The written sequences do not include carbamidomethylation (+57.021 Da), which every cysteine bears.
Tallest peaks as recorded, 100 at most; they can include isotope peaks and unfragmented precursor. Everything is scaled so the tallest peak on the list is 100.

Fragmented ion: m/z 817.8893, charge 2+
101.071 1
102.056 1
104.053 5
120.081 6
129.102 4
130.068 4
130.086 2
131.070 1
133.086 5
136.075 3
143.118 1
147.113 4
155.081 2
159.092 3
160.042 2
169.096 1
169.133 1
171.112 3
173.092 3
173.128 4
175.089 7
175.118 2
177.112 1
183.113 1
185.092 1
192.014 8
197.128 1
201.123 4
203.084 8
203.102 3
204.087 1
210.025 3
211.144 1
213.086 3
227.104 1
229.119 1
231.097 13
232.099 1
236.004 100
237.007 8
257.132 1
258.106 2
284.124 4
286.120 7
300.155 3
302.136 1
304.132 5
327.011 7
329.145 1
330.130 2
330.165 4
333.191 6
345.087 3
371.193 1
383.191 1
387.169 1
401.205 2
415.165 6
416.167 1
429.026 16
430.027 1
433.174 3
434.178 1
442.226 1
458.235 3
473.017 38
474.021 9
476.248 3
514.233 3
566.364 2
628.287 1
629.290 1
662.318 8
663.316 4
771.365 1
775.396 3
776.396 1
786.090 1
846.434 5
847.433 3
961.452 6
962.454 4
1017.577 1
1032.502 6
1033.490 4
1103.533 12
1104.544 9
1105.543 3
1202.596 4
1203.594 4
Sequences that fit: {"MATEVAADALGEE(me)WK": 0.90}
Molecular formula: C71H111N17O25S
Calculated monoisotopic mass: 1633.7658 Da
Intensity explained: 37%
From protein: Small ribosomal subunit protein eS6 (RPS6, P62753)
Residues: 32-46
Order not fixed by the main ion series: M1-A2, G11-E12
Assignments: 102.06 Imm-E, 104.05 Imm-M, 129.10 y1-H2O+, 130.09 y1-NH3+, 147.11 y1+, 159.09 Imm-W, 175.09 a2+, 203.08 b2+, 204.09 b2+ isotope, 258.11 internal AAD, 284.12 internal ATE-H2O, 286.12 b3-H2O+, 300.16 internal EVA, 302.14 internal ATE, 304.13 b3+, 329.15 internal AADA, 330.13 internal GEE(me), 330.17 internal TEV, 333.19 y2+, 371.19 internal EVAA, 401.21 internal ATEV, 415.17 b4-H2O+, 416.17 b4-H2O+ isotope, 433.17 b4+, 434.18 b4+ isotope, 458.24 y3-H2O+, 476.25 y3+, 514.23 b5-H2O+, 662.32 y5+, 663.32 y5+ isotope, 775.40 y6+, 776.40 y6+ isotope, 846.43 y7+, 847.43 y7+ isotope, 961.45 y8+, 962.45 y8+ isotope, 1032.50 y9+, 1103.53 y10+, 1104.54 y10+ isotope, 1105.54 y10+ 2nd isotope, 1202.60 y11+, 1203.59 y11+ isotope

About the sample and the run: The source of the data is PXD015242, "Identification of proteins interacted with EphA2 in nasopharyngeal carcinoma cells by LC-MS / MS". Organism: Homo sapiens. Sample details: strain: 5-8F nasopharyngeal carcinoma cell line; material: cell lysate; health: nasopharyngeal carcinoma; extract: anti-EphA2 co-immunoprecipitate, SDS-PAGE in-gel tryptic digest. The enzyme used for digestion was trypsin. MS instrument: Q Exactive | fragmentation: HCD.